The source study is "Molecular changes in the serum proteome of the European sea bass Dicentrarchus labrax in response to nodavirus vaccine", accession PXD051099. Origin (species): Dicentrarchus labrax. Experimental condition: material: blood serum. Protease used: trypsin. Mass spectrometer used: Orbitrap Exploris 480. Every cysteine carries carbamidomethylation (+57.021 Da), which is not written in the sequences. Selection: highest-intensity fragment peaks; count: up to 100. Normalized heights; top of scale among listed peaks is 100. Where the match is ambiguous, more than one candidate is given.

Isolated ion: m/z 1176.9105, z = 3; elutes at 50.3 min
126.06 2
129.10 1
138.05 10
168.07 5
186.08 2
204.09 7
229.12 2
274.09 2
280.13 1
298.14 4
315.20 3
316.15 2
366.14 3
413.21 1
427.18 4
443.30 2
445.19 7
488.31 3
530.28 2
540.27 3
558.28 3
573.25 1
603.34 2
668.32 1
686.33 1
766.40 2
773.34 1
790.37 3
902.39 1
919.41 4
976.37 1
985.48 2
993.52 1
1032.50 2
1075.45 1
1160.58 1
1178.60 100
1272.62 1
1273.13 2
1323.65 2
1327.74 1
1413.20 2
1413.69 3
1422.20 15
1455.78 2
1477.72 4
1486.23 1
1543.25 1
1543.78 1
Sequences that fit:
  ESVEIQPTTGTDCQDVANKGATTSGLYYVKPAK (fairly confident, 90%)
Modifications: only the fixed ones
Elemental formula: C151H242N40O55S
Monoisotopic mass: 3527.7090 Da
Error: +0.2 ppm
Explained intensity: 29%
Bonds covered: 9 of 32
Neutral mass: 3527.710 Da
Fragment matches:
129.10 y1-H2O
298.14 b3-H2O
315.20 y3
316.15 b3
427.18 b4-H2O
443.30 y4
445.19 b4
540.27 b5-H2O
558.28 b5
573.25 internal-PTTGTD
668.32 b6-H2O
686.33 b6
985.48 b9
1272.62 y24 2+
1273.13 y24 2+ M+1
1327.74 y12
1413.20 y27-H2O 2+
1413.69 y27-NH3 2+
1422.20 y27 2+
1455.78 y14
1477.72 y28-NH3 2+
1486.23 y28 2+